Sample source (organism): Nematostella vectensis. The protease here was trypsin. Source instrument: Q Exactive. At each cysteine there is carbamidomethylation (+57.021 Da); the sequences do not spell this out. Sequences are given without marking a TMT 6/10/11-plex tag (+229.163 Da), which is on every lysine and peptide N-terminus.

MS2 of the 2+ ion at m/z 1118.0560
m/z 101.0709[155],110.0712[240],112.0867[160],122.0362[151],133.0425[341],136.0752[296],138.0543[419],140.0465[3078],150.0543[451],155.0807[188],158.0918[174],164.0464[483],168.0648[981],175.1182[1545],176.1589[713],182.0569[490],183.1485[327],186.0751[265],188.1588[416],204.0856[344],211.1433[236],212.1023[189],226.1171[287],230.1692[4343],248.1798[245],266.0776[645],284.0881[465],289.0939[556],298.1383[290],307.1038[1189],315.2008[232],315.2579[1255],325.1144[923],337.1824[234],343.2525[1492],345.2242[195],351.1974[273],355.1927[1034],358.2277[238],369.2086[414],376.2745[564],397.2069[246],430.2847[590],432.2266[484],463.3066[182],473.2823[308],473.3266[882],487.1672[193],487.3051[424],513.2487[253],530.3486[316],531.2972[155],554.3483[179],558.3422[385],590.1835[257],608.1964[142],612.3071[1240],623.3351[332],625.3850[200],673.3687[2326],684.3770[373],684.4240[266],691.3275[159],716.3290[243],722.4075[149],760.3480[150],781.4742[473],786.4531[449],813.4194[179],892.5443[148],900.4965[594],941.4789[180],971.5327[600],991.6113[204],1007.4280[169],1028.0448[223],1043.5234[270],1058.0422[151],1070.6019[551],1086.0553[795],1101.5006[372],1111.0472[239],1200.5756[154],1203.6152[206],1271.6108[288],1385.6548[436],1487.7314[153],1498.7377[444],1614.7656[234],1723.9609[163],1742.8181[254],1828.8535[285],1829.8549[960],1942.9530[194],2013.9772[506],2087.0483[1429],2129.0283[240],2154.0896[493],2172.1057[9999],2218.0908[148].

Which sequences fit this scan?
1. ISGADINAVCQEAGM(ox)QAVR, probability 99%

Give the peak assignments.
ion	m/z
y1	175.1182
y3	345.2242
y4	473.2823
b1	343.2525
b2	430.2847
b3	487.3051
b4	558.3422
b5	673.3687
b6	786.4531
b7	900.4965
b8	971.5327
b9	1070.6019
b12	1487.7314
y1-NH3	158.0918
y7-CH4SO	684.3770
y8-CH4SO	813.4194
y9-CH4SO	941.4789
y10-CH4SO	1101.5006
y11-CH4SO	1200.5756
y12-CH4SO	1271.6108
y13-CH4SO	1385.6548
y13-H2O^2	716.3290
y14-CH4SO	1498.7377
y18-CH4SO	1828.8535
a1	315.2579
a4	530.3486
prec-CH4SO^2	1086.0553
immonium Q	101.0709
immonium R-NH3	112.0867
immonium C(cam)	133.0425
intact tag	230.1692

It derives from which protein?
26S proteasome regulatory subunit 6B (NEMVEDRAFT_v1g236753, A7RYL2), residues 369 to 387.